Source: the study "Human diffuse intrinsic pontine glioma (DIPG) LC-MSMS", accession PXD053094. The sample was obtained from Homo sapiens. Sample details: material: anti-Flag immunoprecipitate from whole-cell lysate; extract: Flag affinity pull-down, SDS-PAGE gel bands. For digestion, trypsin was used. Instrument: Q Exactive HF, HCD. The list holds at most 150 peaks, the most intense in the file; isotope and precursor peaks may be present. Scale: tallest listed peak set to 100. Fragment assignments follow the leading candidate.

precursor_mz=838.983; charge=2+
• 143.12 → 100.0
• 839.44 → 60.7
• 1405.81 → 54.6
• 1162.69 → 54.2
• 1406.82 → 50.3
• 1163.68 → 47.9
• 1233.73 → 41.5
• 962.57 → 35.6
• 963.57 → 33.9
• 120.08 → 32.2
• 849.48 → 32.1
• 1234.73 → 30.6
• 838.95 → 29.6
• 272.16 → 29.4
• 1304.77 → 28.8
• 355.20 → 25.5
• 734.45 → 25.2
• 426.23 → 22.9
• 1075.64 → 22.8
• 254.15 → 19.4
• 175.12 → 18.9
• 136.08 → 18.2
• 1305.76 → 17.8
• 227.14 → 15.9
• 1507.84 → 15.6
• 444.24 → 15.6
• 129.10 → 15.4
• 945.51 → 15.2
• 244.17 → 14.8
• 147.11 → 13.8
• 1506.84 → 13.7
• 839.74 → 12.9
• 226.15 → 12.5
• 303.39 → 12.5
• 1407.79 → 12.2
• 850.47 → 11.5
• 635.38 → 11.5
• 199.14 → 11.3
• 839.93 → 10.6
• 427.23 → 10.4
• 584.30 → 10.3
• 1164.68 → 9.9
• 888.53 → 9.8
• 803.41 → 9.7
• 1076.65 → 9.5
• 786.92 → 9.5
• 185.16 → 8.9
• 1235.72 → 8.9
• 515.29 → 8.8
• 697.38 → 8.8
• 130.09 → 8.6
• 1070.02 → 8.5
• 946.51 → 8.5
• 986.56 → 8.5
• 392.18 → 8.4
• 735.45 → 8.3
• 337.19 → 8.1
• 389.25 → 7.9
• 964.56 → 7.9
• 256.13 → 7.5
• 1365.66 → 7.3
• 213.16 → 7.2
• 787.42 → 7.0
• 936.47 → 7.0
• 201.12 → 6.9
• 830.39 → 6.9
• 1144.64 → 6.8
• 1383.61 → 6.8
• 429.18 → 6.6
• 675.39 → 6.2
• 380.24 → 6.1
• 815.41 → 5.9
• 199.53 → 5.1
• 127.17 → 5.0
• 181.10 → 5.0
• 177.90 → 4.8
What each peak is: 120.08 imm. F | 143.12 a1 | 175.12 y1 | 185.16 int(VL-CO) | 201.12 int(SL) | 213.16 int(VL) | 244.17 a2 | 254.15 b2-H2O | 272.16 b2 | 355.20 b3-H2O | 389.25 y3 | 426.23 b4-H2O | 427.23 b4-H2O iso1 | 444.24 b4 | 515.29 b5 | 584.30 b6-H2O | 635.38 y5 | 697.38 b7-H2O | 734.45 y6 | 735.45 y6 iso1 | 849.48 y7 | 962.57 y8 | 963.57 y8 iso1 | 1075.64 y9 | 1076.65 y9 iso1 | 1162.69 y10 | 1163.68 y10 iso1 | 1164.68 y10 iso2 | 1233.73 y11 | 1234.73 y11 iso1 | 1235.72 y11 iso2 | 1304.77 y12 | 1405.81 y13 | 1406.82 y13 iso1 | 1506.84 y14 | 1507.84 y14 iso1
Putative peptide: [+57.0215]-LTTAASLLDVFVLTR
Estimated confidence: fair
Observed mass: 1675.951 Da